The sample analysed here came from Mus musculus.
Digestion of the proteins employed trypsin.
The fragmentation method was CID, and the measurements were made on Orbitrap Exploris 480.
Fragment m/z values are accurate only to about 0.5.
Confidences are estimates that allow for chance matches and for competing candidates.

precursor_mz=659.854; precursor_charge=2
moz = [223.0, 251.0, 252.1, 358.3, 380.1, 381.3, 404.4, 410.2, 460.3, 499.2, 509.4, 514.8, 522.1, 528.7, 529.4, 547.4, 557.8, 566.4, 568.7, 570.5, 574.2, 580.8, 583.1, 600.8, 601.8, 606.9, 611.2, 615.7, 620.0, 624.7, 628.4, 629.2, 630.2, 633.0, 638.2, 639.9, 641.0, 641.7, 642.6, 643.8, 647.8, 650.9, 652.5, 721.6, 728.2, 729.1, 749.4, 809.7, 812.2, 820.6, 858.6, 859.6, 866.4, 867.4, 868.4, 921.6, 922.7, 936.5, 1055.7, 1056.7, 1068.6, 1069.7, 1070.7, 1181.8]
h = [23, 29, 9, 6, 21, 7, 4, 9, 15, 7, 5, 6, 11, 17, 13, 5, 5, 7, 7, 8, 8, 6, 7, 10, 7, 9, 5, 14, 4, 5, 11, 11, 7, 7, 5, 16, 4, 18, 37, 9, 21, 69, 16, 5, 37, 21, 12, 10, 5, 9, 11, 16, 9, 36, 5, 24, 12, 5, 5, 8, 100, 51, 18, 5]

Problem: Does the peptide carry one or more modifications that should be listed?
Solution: No modifications to list.

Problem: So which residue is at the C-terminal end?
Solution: K, that is, lysine.

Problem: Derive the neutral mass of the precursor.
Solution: The m/z less the proton mass (1.00728), all multiplied by 2, is 1317.693 Da.

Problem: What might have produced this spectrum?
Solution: HIFTASSDLTVK
Confidence: 0.99

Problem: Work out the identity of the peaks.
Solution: 1068.6: y10; 650.9: prec-H2O^2+; 1069.7: y10 iso1; 921.6: y9; 460.3: y4; 749.4: y7; 922.7: y9 iso1; 820.6: y8; 499.2: b4; 1055.7: b10-H2O; 1181.8: y11

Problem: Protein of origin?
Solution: Kinesin family member 21B (Kif21b, F8VQE2), residues 1601 to 1612.

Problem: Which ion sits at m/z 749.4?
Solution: Peak m/z 749.4 -> y7: the last 7 residues (SSDLTVK), charge 1+.

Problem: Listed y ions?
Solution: y4, y7, y8, y9, y10 and y11.

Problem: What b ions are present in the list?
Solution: b4.